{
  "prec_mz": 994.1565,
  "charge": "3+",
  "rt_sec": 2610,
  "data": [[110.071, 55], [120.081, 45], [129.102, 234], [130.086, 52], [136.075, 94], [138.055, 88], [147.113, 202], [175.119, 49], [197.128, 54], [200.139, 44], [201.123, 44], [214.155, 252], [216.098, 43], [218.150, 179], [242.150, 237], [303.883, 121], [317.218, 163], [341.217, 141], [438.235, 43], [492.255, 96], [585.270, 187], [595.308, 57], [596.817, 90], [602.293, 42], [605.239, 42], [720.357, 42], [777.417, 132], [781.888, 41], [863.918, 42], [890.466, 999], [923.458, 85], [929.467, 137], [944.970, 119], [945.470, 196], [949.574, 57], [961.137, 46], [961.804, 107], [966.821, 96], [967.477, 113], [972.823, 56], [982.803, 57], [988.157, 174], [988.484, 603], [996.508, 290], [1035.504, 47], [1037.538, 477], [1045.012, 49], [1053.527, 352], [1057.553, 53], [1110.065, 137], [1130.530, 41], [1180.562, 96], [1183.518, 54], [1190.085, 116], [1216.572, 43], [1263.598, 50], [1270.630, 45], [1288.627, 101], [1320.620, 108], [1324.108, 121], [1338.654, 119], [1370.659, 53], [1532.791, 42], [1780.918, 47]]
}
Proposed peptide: QLVNM[Oxidation]C[Carbamidomethyl]INPDPEKRPDVTYVYDVAK
P(correct): 0.99
Mods: oxidation on M5 and carbamidomethylation on C6
Elemental formula: C130H206N34O42S2
Monoisotopic mass: 2979.4470 Da
Precursor error: +0.2 ppm
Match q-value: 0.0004
Protein's organism: Homo sapiens
Fragment annotation:
890.466: y15++
988.484: parent-NH3+++
1053.527: y18++
996.508: y17++
214.155: a2
242.150: b2
129.102: y1-H2O
147.113: y1
585.270: b5-NH3
218.150: y2
988.157: parent-H2O+++
317.218: y3
341.217: b3
1110.065: y19++
777.417: y13++
1324.108: b22-NH3++
1190.085: y20++
1320.620: y22++
1288.627: y22-CH4SO++
136.075: Imm-Y
595.308: y5
972.823: parent-CH4SO+++
1183.518: b10-H2O
1057.553: y9
130.086: y1-NH3
1263.598: y21++
1045.012: y18-NH3++
200.139: y2-H2O
201.123: y2-NH3
438.235: b4-NH3
602.293: b5

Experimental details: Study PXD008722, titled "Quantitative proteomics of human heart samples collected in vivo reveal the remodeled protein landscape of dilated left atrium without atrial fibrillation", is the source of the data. Biological source: Homo sapiens. Experimental condition: material: right atrium biopsy; clinical group: mitral valve regurgitation; fraction: 10. enzyme=trypsin. Fragmentation was carried out by HCD, with Q Exactive as the instrument.